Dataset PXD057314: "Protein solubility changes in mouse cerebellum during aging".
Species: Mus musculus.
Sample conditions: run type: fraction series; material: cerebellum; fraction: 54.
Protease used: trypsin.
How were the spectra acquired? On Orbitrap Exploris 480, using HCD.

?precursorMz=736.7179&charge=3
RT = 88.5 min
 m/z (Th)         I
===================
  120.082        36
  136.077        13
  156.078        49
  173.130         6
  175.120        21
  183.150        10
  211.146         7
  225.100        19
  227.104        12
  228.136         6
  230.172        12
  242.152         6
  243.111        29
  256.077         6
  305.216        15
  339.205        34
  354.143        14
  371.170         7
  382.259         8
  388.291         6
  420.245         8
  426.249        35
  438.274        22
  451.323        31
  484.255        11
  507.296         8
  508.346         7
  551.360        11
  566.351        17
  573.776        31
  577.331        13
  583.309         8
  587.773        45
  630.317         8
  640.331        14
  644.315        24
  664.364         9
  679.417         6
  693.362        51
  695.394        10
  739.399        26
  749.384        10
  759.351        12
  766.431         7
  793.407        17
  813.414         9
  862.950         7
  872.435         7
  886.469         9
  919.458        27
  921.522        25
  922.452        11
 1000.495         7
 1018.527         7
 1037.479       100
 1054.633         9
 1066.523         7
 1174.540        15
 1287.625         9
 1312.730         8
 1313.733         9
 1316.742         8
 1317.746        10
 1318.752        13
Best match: [+304.2071]-NSASEEDHLPLQVLQSH (secure)
Molecular formula: C88[13C]7H151N25[15N]2O33
Explained intensity: 52%
Cleavages seen: 13 of 16
Protein match: Transient receptor potential cation channel subfamily V member 2 (Trpv2, Q9WTR1)
Taxon: Mus musculus
Precursor neutral mass: 2207.132 Da
Order taken from the database: N1-A3, P10-L11
Peak labels: {"1037.479": "b7", "156.078": "y1", "587.773": "b8²⁺", "339.205": "internal-PLQ", "243.111": "y2", "921.522": "y8", "644.315": "b9²⁺", "438.274": "internal-PLQV", "225.100": "y2-H2O", "793.407": "b5", "305.216": "intact tag", "1174.540": "b8", "354.143": "y3-NH3", "577.331": "b3", "484.255": "y4", "922.452": "b6", "551.360": "internal-PLQVL", "183.150": "internal-LP-CO", "749.384": "b11²⁺", "1287.625": "b9", "664.364": "b4", "813.414": "b12²⁺", "211.146": "internal-LP", "862.950": "b13²⁺", "371.170": "y3", "1018.527": "b16-NH3²⁺", "242.152": "internal-LQ", "679.417": "internal-PLQVLQ", "228.136": "internal-QV"}